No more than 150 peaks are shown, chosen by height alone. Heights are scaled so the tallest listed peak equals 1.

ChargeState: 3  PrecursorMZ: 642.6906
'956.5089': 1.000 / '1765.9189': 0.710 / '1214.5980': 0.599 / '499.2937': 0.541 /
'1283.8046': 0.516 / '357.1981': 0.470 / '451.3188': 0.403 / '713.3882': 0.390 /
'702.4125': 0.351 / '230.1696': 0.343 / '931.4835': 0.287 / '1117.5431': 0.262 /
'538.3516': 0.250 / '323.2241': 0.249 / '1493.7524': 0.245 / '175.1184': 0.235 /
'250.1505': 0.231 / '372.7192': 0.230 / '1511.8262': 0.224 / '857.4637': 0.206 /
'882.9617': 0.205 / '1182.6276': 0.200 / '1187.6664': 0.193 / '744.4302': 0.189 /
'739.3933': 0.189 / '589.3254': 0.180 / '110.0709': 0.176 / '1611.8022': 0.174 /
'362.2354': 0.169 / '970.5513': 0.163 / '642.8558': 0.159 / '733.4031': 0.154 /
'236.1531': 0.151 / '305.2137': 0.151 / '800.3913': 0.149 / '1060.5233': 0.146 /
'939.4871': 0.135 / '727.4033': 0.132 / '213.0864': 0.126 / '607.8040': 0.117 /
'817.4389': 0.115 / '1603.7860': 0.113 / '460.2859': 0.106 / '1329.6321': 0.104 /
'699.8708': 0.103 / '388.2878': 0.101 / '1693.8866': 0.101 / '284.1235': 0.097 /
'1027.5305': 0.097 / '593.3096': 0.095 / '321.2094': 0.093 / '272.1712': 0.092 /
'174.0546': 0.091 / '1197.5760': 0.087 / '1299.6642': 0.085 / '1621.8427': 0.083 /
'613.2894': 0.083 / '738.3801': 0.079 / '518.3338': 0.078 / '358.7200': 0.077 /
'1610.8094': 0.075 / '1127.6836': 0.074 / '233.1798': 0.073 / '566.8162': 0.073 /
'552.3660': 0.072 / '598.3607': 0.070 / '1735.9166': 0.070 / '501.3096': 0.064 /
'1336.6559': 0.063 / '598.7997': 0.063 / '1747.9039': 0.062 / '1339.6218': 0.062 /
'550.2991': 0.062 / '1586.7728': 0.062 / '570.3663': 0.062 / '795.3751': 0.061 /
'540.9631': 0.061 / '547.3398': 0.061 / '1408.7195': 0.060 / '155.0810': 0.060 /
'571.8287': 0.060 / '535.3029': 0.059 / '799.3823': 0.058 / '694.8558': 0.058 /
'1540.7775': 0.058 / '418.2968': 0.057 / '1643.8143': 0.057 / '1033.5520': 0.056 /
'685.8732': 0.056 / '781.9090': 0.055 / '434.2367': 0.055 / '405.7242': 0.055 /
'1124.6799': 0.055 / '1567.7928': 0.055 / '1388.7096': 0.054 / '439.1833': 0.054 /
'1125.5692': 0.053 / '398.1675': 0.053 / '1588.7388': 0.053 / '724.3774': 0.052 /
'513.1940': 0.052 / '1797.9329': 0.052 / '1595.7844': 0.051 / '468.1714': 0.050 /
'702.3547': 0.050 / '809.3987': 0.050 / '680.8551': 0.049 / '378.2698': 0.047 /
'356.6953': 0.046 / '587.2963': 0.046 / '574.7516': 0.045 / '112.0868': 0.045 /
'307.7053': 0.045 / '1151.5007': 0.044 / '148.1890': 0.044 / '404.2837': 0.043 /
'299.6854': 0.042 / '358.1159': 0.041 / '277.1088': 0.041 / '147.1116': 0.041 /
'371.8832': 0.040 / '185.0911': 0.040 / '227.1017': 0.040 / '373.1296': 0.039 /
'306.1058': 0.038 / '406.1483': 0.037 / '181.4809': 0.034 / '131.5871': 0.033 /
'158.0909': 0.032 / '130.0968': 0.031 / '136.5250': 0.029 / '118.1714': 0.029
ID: (tmtpro)-GRPEPDITW(diox)SK(tmtpro)
P(correct): 90%
Mass error: -0.2 ppm
Bonds covered: 7 of 10
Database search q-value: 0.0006
Protein match: Titin (Ttn, A2ASS6)
Taxon: Mus musculus
Precursor neutral mass: 1925.050 Da
Stretches of unproven order: P3-E4, P5-D6, T8-W9
Peak annotations: 112.0868 imm R-NH3, 299.6854 b3-NH3^2, 305.2137 tag ion, 362.2354 b1, 372.7192 b4^2, 439.1833 PEPD internal, 451.3188 y1, 501.3096 b2-NH3, 518.3338 b2, 535.3029 b7^2, 538.3516 y2, 598.3607 b3-NH3, 694.8558 b9^2, 727.4033 b4-NH3, 738.3801 b10^2, 739.3933 y3-NH3, 744.4302 b4, 857.4637 y4, 939.4871 b6-NH3, 956.5089 b6, 970.5513 y5, 1182.6276 y7, 1388.7096 b9, 1408.7195 y9

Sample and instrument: Species of origin: Mus musculus. Experimental condition: strain: C57BL/6J; genotype: wild type; mixed in run: ages 6, 15, 24 and 30 months. Digestion enzyme: trypsin. Acquisition instrument: Orbitrap Fusion Lumos.